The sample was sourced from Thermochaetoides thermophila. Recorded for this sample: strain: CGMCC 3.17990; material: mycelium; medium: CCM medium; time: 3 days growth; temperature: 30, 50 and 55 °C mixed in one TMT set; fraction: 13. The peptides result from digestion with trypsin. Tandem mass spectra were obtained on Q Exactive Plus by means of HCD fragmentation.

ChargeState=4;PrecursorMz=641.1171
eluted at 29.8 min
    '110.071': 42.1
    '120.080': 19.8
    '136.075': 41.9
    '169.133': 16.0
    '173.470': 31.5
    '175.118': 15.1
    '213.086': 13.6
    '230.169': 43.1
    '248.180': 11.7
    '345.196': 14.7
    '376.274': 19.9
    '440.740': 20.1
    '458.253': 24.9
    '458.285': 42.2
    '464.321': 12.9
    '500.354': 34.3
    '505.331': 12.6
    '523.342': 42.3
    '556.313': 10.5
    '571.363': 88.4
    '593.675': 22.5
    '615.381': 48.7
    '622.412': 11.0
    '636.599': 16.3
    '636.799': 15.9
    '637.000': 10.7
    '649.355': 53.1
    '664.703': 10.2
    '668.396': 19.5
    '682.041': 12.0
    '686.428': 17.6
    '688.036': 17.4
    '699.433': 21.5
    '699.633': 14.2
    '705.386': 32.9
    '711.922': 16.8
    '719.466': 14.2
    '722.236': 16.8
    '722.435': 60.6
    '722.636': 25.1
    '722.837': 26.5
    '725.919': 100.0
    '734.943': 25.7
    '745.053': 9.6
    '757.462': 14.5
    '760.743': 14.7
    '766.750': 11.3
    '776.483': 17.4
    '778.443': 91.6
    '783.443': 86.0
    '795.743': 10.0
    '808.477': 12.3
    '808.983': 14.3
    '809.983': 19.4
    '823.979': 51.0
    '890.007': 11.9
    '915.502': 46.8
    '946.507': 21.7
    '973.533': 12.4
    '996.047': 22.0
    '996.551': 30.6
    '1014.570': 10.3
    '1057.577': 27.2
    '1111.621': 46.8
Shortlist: {"[TMT6plex]-DILPDYFK[TMT6plex]PVHYDLVIR": "confident, 99%"}
Elemental formula: C117[13C]8H191N25[15N]2O30
Precursor error: -2.6 ppm
Backbone bonds with an ion: 12 of 16
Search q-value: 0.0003
Taxon: Chaetomium thermophilum
Residues whose order the peaks leave open: P4-D5, L14-I16
Matched peaks:
    '110.071': 42.1 = immonium H
    '120.080': 19.8 = immonium F
    '136.075': 41.9 = immonium Y
    '169.133': 16.0 = ?
    '173.470': 31.5 = ?
    '175.118': 15.1 = y1
    '213.086': 13.6 = internal-PD
    '230.169': 43.1 = whole tag
    '248.180': 11.7 = ?
    '345.196': 14.7 = b1
    '376.274': 19.9 = ?
    '440.740': 20.1 = ?
    '458.253': 24.9 = y7^2
    '458.285': 42.2 = ?
    '464.321': 12.9 = ?
    '500.354': 34.3 = y4
    '505.331': 12.6 = internal-FK[TMT6plex]
    '523.342': 42.3 = ?
    '556.313': 10.5 = y9^2
    '571.363': 88.4 = b3
    '593.675': 22.5 = y12^3
    '615.381': 48.7 = y5
    '622.412': 11.0 = ?
    '636.599': 16.3 = ?
    '636.799': 15.9 = ?
    '637.000': 10.7 = ?
    '649.355': 53.1 = ?
    '664.703': 10.2 = ?
    '668.396': 19.5 = internal-YFK[TMT6plex]
    '682.041': 12.0 = ?
    '686.428': 17.6 = ?
    '688.036': 17.4 = b13^3
    '699.433': 21.5 = ?
    '699.633': 14.2 = ?
    '705.386': 32.9 = ?
    '711.922': 16.8 = ?
    '719.466': 14.2 = ?
    '722.236': 16.8 = ?
    '722.435': 60.6 = ?
    '722.636': 25.1 = ?
    '722.837': 26.5 = ?
    '725.919': 100.0 = b8^2
    '734.943': 25.7 = y10^2
    '745.053': 9.6 = ?
    '757.462': 14.5 = ?
    '760.743': 14.7 = ?
    '766.750': 11.3 = ?
    '776.483': 17.4 = ?
    '778.443': 91.6 = y6
    '783.443': 86.0 = b5
    '795.743': 10.0 = ?
    '808.477': 12.3 = y11^2
    '808.983': 14.3 = y11^2 iso1
    '809.983': 19.4 = ?
    '823.979': 51.0 = b10^2
    '890.007': 11.9 = y12^2
    '915.502': 46.8 = y7
    '946.507': 21.7 = b6
    '973.533': 12.4 = ?
    '996.047': 22.0 = y14^2
    '996.551': 30.6 = y8-H2O
    '1014.570': 10.3 = y8
    '1057.577': 27.2 = ?
    '1111.621': 46.8 = y9